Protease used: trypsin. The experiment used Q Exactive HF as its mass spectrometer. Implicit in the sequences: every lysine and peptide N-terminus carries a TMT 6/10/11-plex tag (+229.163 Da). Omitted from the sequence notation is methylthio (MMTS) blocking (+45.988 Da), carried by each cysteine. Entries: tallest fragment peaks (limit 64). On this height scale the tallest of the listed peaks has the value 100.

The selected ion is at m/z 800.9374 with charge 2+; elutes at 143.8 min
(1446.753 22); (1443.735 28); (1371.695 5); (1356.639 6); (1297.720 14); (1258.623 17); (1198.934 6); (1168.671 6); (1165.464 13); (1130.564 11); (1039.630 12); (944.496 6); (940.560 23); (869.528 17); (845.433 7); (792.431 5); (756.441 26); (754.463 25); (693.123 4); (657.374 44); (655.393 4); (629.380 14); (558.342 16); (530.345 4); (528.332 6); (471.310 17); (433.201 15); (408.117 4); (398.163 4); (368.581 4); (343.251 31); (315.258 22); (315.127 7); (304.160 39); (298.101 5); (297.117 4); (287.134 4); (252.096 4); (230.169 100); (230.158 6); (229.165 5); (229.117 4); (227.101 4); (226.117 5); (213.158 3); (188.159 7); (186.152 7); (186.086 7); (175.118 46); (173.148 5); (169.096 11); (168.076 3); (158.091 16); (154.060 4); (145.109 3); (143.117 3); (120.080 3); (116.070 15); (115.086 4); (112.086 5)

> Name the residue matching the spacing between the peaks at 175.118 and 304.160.
With a residue mass of 129.043, glutamate (E) matches the gap of 129.042.

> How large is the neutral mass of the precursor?
1599.860 Da = 2 × (m/z − 1.00728).

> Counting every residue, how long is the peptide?
12 residues.

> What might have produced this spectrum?
#1 LQGEVLAVEEER 99%

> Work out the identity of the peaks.
175.118: y1+, 304.160: y2+, 433.201: y3+, 845.433: y7+, 944.496: y8+, 1130.564: y10+, 1258.623: y11+, 343.251: b1+, 471.310: b2+, 528.332: b3+, 657.374: b4+, 756.441: b5+, 869.528: b6+, 940.560: b7+, 1039.630: b8+, 1168.671: b9+, 1297.720: b10+, 158.091: y1-NH3+, 287.134: y2-NH3+, 315.258: a1+, 629.380: a4+, 186.086: int QG, 213.158: int VL, 229.117: int EV, 297.117: int QGE-H2O, 315.127: int QGE, 112.086: Imm-R-NH3, 230.169: tag ion

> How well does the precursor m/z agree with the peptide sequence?
Using the theoretical m/z of 800.9408, one obtains an error of -4.3 ppm.

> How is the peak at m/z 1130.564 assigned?
m/z 1130.564 = y10+; the last 10 residues (GEVLAVEEER), charge 1+.